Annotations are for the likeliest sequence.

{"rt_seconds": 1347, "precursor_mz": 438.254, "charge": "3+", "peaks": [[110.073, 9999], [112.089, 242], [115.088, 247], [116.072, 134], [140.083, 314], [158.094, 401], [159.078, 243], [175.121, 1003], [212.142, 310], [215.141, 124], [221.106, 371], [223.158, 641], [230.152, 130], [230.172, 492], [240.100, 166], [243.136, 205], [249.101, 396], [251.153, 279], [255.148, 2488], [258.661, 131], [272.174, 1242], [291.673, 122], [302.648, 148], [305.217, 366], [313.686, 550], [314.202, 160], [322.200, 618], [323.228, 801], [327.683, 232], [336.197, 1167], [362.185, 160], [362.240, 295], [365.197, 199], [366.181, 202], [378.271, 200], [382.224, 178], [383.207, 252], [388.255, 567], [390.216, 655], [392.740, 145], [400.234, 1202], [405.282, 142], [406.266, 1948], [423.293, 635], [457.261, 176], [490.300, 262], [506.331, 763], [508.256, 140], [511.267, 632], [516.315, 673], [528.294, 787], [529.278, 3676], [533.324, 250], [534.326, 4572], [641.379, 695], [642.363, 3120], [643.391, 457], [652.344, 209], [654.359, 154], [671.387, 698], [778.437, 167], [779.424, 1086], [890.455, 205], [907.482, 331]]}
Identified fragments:
* 110.073 = Imm-H
* 112.089 = Imm-R-NH3
* 158.094 = y1-NH3
* 175.121 = y1
* 215.141 = internal IQ(+0.98)-CO
* 223.158 = internal HI-CO
* 243.136 = internal IQ(+0.98)
* 251.153 = internal HI
* 255.148 = y2-NH3
* 272.174 = y2
* 305.217 = tag ion
* 327.683 = b3-NH3++
* 336.197 = b3++
* 378.271 = a1
* 382.224 = y3-H2O
* 383.207 = y3-NH3
* 390.216 = y6++
* 392.740 = b4++
* 400.234 = y3
* 406.266 = b1
* 457.261 = b5++
* 506.331 = a2
* 508.256 = internal QHIQ(+0.98)
* 511.267 = y4-H2O
* 516.315 = b2-H2O
* 529.278 = y4
* 534.326 = b2
* 642.363 = y5
* 643.391 = a3
* 654.359 = b3-NH3
* 671.387 = b3
* 779.424 = y6
* 890.455 = y7-NH3
* 907.482 = y7
Candidates: {"(+304.21)-TQHIQ(+0.98)QPR": "very strong, 99%"}
Modified residues: a TMTpro tag on the N-terminus and deamidation on Q5
Chemical formula: C50[13C]7H94N16[15N]2O17
Share of listed intensity explained: 80%
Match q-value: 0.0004
Taxon: Mus musculus
Residues the ladder does not order: none

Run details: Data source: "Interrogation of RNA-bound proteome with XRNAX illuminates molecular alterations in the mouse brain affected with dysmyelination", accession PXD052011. The analysed material came from Mus musculus. Conditions of this sample: material: whole brain. Enzyme used for proteolysis: trypsin. Data were collected with HCD fragmentation on Q Exactive HF-X.